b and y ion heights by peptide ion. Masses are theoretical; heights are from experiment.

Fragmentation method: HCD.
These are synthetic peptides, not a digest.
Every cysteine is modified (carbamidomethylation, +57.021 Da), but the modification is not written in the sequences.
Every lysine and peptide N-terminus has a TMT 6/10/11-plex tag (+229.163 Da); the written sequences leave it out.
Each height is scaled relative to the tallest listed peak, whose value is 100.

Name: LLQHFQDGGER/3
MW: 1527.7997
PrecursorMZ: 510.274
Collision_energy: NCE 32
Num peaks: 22
175.119 13 y1
331.149 1 y6^2+
343.254 8 b1
361.232 55 b4^2+
404.683 4 y7^2+
418.204 37 y4
434.766 14 b5^2+
456.338 22 b2
473.212 14 y8^2+
498.795 11 b6^2+
533.231 35 y5
556.309 11 b7^2+
584.397 100 b3
584.819 2 b8^2+
593.784 2 y10^2+
613.330 5 b9^2+
661.290 57 y6
677.851 5 b10^2+
721.456 21 b4
808.358 47 y7
868.524 2 b5
945.417 6 y8

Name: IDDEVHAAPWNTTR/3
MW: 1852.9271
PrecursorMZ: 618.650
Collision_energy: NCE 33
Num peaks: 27
175.119 6 y1
276.167 2 y2
343.254 4 b1
377.214 2 y3
387.698 11 y6^2+
423.217 1 y7^2+
458.281 7 b2
469.743 100 b6^2+
491.257 9 y4
505.261 48 b7^2+
527.265 20 y9^2+
540.780 25 b8^2+
573.308 25 b3
576.799 3 y10^2+
641.320 1 y11^2+
677.337 8 y5
682.346 1 b10^2+
702.351 58 b4
739.367 2 b11^2+
774.389 97 y6
801.419 94 b5
845.426 44 y7
916.464 48 y8
938.478 2 b6
1009.515 2 b7
1053.522 6 y9
1080.552 3 b8

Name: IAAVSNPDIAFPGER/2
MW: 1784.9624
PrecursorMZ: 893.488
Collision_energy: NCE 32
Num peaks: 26
175.119 31 y1
304.162 1 y2
343.254 73 b1
361.183 2 y3
414.291 53 b2
458.236 42 y4
485.328 70 b3
584.397 56 b4
605.304 13 y5
671.429 26 b5
676.341 15 y6
785.472 47 b6
789.425 100 y7
882.525 3 b7
904.452 3 y8
997.552 56 b8
1001.505 40 y9
1110.636 11 b9
1115.548 15 y10
1181.673 17 b10
1202.580 45 y11
1301.648 22 y12
1328.741 18 b11
1372.686 24 y13
1443.723 52 y14
1611.858 5 b14

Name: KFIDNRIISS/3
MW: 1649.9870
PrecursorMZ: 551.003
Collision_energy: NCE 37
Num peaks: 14
106.050 6 y1
193.082 12 y2
294.218 21 b1^2+
367.752 21 b2^2+
424.294 21 b3^2+
481.807 100 b4^2+
538.829 21 b5^2+
575.351 3 y5
616.879 3 b6^2+
673.421 3 b7^2+
689.394 59 y6
804.421 9 y7
917.505 6 y8
1064.573 9 y9

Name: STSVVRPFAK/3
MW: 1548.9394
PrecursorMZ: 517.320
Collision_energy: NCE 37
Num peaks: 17
317.202 13 b1
346.221 17 y4^2+
376.276 37 y1
418.250 5 b2
430.264 61 b6^2+
447.313 36 y2
505.282 27 b3
523.340 3 y7^2+
552.324 3 b8^2+
566.856 9 y8^2+
587.843 7 b9^2+
594.381 24 y3
604.350 65 b4
617.379 15 y9^2+
691.434 100 y4
703.419 20 b5
847.535 2 y5

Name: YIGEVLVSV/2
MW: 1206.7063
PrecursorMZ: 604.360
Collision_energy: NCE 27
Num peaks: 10
118.086 4 y1
205.118 59 y2
304.187 9 y3
506.318 2 b2
563.339 1 b3
692.382 22 b4
791.450 87 b5
904.534 100 b6
1003.603 39 b7
1090.635 2 b8

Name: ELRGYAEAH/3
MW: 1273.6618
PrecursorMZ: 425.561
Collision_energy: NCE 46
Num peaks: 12
156.077 100 y1
227.114 12 y2
314.703 9 b3^2+
343.213 6 b4^2+
356.156 1 y3
359.213 29 b1
424.745 8 b5^2+
427.194 1 y4
460.264 6 b6^2+
472.297 9 b2
524.785 5 b7^2+
848.483 2 b5

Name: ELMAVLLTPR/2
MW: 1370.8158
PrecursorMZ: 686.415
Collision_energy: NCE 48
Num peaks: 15
175.119 26 y1
272.172 34 y2
359.213 60 b1
373.219 6 y3
472.297 39 b2
486.303 4 y4
599.388 4 y5
603.337 58 b3
674.374 100 b4
698.456 2 y6
769.493 4 y7
773.443 51 b5
886.527 13 b6
900.534 3 y8
1013.618 5 y9

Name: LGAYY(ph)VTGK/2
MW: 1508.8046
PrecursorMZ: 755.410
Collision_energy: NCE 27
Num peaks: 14
343.254 100 b1
376.276 69 y1
400.276 29 b2
433.297 25 y2
471.313 48 b3
534.345 29 y3
633.413 14 y4
634.376 21 b4
876.443 14 y5
877.406 16 b5
1039.506 24 y6
1077.522 11 b7
1110.543 11 y7
1167.565 43 y8